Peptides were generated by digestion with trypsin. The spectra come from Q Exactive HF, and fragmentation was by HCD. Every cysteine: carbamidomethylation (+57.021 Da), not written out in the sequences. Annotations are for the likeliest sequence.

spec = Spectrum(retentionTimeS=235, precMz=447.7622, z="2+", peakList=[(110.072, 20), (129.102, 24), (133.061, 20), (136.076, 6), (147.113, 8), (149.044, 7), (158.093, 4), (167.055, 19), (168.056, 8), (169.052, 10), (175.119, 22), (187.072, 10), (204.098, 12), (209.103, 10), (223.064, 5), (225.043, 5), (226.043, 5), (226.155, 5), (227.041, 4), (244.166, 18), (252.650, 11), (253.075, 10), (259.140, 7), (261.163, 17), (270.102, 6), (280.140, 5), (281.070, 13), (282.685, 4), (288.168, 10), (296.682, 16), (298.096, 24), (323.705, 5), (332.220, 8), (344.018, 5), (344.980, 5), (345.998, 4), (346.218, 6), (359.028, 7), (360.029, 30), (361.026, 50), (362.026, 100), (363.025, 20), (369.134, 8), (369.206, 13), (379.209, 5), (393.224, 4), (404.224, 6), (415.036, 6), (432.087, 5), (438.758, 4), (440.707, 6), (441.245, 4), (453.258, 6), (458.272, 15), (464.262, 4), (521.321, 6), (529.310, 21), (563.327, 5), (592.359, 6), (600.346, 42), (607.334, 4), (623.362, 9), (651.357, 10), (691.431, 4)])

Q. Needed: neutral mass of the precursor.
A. 893.510 Da, calculated as (m/z − 1.00728) × 2.

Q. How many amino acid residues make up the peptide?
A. Residue count: 9.

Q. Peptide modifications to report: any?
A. Negative.

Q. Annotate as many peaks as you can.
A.
| m/z | ion |
|---|---|
| 110.07 | immonium H |
| 133.06 | y1 |
| 187.07 | y2-NH3 |
| 204.10 | y2 |
| 252.65 | b5-NH3++ |
| 261.16 | b5++ |
| 288.17 | b6-NH3++ |
| 296.68 | b6++ |
| 346.22 | b7++ |
| 438.76 | p-H2O++ |
| 521.32 | b5 |
| 592.36 | b6 |
| 691.43 | b7 |

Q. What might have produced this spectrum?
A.
1. KAIAHAVAN (probable)

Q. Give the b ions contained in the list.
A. b5, b6 and b7.

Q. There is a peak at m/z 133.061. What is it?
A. The ion y1 gives the peak at m/z 133.061; it corresponds to the last residue (N), charge 1+.

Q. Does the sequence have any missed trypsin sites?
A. Yes, 1; the enzyme did not cut after K1.